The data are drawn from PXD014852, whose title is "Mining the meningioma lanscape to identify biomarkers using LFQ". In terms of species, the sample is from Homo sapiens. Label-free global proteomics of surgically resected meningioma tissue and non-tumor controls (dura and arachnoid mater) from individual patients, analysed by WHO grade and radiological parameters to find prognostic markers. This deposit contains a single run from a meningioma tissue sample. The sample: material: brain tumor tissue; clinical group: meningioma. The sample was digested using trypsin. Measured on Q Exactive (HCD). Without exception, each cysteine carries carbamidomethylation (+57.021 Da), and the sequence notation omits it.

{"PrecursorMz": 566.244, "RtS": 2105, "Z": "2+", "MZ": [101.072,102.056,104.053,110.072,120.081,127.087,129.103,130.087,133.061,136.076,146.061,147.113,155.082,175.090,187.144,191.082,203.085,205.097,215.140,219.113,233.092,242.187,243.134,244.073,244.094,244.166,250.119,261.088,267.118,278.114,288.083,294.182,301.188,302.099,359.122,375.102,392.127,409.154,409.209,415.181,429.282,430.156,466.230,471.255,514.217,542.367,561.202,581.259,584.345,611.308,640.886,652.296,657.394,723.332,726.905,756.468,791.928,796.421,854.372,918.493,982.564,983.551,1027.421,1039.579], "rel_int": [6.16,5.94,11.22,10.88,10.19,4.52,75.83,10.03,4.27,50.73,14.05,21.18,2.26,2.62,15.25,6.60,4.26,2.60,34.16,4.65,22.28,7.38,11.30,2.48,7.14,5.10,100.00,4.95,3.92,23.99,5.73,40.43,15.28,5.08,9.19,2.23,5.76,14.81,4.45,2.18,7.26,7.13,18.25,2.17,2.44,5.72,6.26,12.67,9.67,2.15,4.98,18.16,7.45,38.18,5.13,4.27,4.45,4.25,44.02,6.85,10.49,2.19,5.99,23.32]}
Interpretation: NYMAADGDFK, probability 99%
Chemical formula: C49H70N12O17S | Protein match: Galectin-1 (LGALS1, P09382) | Residues: 119-128 | Taxon: Homo sapiens | Peptide ends: one end was not made by the enzyme
Fragment assignments: imm M (104.053); imm F (120.081); y1-H2O (129.103); y1-NH3 (130.087); imm Y (136.076); y1 (147.113); int MA-CO (175.090); int MA (203.085); int ADG (244.094); a2 (250.119); b2-NH3 (261.088); b2 (278.114); int DGD (288.083); y2 (294.182); int ADGD (359.122); b3-NH3 (392.127); b3 (409.154); y3 (409.209); y4 (466.230); y5 (581.259); y6 (652.296); y7 (723.332); y8 (854.372)